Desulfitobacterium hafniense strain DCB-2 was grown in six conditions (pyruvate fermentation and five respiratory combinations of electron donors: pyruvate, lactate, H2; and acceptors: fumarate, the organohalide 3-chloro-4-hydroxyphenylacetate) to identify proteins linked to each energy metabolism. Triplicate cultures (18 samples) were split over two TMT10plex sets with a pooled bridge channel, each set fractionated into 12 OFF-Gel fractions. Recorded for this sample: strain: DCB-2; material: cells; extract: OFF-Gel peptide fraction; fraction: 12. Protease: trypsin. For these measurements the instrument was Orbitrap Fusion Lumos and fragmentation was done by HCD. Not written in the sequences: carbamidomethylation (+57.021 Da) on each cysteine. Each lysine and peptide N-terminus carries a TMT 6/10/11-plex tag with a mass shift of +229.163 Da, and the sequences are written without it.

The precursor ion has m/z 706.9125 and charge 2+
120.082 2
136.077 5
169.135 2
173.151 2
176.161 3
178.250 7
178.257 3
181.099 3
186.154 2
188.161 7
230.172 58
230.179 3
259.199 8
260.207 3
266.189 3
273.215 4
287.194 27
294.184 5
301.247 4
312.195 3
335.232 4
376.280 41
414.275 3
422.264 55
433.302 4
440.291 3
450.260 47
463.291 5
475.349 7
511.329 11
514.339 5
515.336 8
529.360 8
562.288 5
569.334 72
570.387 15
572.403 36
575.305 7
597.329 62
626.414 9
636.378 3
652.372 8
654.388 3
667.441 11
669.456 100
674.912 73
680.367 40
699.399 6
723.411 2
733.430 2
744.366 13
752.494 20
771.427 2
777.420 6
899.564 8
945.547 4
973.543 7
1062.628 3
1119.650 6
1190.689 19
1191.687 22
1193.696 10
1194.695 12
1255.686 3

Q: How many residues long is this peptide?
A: It has 8 residues.

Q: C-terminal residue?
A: K (lysine).

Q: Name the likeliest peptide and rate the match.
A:
* GYFM[Oxidation]PPVK - 99%

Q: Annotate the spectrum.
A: y4 669.456 | p-CH4SO 2+ 674.912 | a3 569.334 | b3 597.329 | cleaved tag 230.172 | a2 422.264 | b2 450.260 | y1 376.280 | b4-CH4SO 680.367 | y3 572.403 | b1 287.194 | y5-CH4SO 752.494 | b4 744.366 | y6-CH4SO 899.564 | a1 259.199 | b7-CH4SO 973.543 | y2 475.349 | b5-CH4SO 777.420 | int(PPV) 294.184 | immonium Y 136.077 | y4 2+ 335.232 | y7-CH4SO 1062.628 | immonium F 120.082

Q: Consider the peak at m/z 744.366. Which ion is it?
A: m/z 744.366 is b4: the first 4 residues (GYFM), charge 1+.